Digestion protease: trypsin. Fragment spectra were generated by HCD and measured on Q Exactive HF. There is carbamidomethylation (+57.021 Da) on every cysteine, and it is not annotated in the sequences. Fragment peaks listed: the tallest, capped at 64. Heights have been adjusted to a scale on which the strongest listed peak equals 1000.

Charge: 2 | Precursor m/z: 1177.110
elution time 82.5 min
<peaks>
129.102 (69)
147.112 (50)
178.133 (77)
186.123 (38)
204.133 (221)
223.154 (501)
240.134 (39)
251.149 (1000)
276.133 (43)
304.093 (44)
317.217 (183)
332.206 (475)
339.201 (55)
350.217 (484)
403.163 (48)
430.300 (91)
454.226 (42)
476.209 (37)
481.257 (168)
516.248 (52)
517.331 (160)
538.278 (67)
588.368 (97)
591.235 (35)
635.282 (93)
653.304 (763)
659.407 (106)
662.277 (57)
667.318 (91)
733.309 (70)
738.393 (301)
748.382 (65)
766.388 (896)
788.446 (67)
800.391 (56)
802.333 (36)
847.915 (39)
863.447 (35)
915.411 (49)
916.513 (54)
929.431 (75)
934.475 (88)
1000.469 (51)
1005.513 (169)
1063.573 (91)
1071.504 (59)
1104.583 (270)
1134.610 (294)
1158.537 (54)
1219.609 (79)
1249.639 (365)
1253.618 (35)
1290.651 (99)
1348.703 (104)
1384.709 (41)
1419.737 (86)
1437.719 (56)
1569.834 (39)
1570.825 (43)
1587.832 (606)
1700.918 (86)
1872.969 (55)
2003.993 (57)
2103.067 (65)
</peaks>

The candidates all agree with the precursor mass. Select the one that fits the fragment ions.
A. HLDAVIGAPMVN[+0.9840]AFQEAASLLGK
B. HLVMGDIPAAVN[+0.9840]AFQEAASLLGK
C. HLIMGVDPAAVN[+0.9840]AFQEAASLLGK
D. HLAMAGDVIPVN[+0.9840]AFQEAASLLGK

Final answer: B, HLVMGDIPAAVN[+0.9840]AFQEAASLLGK. Matched b and y ions stand at 21 for A, 33 for B, 26 for C and 21 for D.

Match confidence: secure
Fragment ions: y1-H2O = 129.102 | y1 = 147.112 | y2-H2O = 186.123 | y2 = 204.133 | a2 = 223.154 | internal PAA = 240.134 | b2 = 251.149 | internal FQ = 276.133 | internal MGD = 304.093 | y3 = 317.217 | b3-H2O = 332.206 | internal PAAV = 339.201 | b3 = 350.217 | internal VMGD = 403.163 | y4 = 430.300 | internal PAAVN[+0.9840] = 454.226 | internal AFQE = 476.209 | b4 = 481.257 | y5 = 517.331 | b5 = 538.278 | y6 = 588.368 | b6 = 653.304 | y7 = 659.407 | a7 = 738.393 | b7-H2O = 748.382 | b7 = 766.388 | y8 = 788.446 | b16++ = 847.915 | b8 = 863.447 | y9 = 916.513 | b9 = 934.475 | b10 = 1005.513 | y10 = 1063.573 | b11 = 1104.583 | y11 = 1134.610 | b12 = 1219.609 | y12 = 1249.639 | b13 = 1290.651 | y13 = 1348.703 | y14 = 1419.737 | b14 = 1437.719 | y16-H2O = 1569.834 | y16-H2O M+1 = 1570.825 | y16 = 1587.832 | y17 = 1700.918 | y19 = 1872.969 | y20 = 2003.993 | y21 = 2103.067